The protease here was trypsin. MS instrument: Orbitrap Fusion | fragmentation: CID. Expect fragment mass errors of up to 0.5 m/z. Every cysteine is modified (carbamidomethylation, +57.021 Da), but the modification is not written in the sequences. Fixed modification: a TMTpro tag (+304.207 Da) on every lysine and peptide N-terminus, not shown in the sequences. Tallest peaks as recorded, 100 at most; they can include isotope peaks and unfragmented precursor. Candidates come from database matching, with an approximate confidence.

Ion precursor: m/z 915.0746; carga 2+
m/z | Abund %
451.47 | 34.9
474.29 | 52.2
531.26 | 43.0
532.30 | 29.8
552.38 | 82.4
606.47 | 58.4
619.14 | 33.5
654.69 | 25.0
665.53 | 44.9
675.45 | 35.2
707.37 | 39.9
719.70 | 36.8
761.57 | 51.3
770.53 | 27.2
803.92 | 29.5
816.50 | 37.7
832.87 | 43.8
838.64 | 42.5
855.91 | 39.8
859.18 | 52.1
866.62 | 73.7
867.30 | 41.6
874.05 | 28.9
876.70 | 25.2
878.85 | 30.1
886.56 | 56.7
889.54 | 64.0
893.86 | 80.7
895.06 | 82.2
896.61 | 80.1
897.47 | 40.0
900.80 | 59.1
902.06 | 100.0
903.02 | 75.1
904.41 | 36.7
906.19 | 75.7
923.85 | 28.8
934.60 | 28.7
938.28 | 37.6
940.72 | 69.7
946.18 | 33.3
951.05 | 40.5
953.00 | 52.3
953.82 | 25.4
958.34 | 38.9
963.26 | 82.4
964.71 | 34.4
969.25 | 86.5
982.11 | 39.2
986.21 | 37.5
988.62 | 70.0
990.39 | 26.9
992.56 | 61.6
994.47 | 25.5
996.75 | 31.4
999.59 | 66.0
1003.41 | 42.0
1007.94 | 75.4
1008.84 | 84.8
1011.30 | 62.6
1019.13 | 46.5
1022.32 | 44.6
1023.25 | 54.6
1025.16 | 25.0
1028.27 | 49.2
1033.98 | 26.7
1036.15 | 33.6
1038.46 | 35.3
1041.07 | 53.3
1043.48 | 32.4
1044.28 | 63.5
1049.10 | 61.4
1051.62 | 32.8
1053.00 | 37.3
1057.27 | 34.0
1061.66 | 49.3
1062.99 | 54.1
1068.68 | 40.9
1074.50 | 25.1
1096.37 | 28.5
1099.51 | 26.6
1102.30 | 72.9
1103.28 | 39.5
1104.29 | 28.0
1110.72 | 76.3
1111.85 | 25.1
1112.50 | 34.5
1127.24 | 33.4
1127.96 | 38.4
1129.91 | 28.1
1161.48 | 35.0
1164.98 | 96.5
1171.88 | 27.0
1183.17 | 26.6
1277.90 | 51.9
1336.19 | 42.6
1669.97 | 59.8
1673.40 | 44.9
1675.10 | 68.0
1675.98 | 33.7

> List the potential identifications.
{"SLTLFGQLLTK": "99%"}

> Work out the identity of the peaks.
y1 at 451.47 | y2 at 552.38 | y3 at 665.53 | y7 at 1110.72 | b3 at 606.47 | b5 at 866.62 | b7 at 1051.62 | b9 at 1277.90 | y10^2+ or b4 at 719.70 | parent-H2O^2+ at 906.19 | y7 isotope at 1111.85